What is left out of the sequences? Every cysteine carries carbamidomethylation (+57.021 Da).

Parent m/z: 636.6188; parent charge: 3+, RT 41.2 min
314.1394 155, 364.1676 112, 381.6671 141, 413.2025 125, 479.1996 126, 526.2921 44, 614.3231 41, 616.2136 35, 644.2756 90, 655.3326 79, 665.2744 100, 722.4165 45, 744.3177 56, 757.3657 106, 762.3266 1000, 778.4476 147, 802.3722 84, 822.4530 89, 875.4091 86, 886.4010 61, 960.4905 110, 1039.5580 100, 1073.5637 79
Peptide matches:
1) ACPTDVLEM[Oxidation]IPWDGCK [99%]
Calculated monoisotopic mass: 1906.8263 Da; Mass error: +4.3 ppm; Explained intensity: 71%; Backbone bonds with an ion: 8 of 15; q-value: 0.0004; Protein match: Photosystem I iron-sulfur center (psaC, P62090); Location: 20-35; Organism: Arabidopsis thaliana; Observed mass: 1906.835 Da; Stretches of unproven order: A1-V6, G14-K16
Assigned peaks:
314.1394 155 "?", 364.1676 112 "y3", 381.6671 141 "y6++", 413.2025 125 "int PTDV", 479.1996 126 "y4", 526.2921 44 "int PTDVL", 614.3231 41 "?", 616.2136 35 "?", 644.2756 90 "b6", 655.3326 79 "int PTDVLE", 665.2744 100 "y5", 722.4165 45 "?", 744.3177 56 "y6-H2O", 757.3657 106 "b7", 762.3266 1000 "y6", 778.4476 147 "?", 802.3722 84 "?", 822.4530 89 "?", 875.4091 86 "y7", 886.4010 61 "b8", 960.4905 110 "?", 1039.5580 100 "?", 1073.5637 79 "?"

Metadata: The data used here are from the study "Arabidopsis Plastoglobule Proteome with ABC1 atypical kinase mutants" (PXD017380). Sample from Arabidopsis thaliana. Experimental condition: strain: Col-0; time: 2.5 weeks growth; medium: soil, 16 hour photoperiod. The protease used was trypsin. Instrument for these spectra: Q Exactive.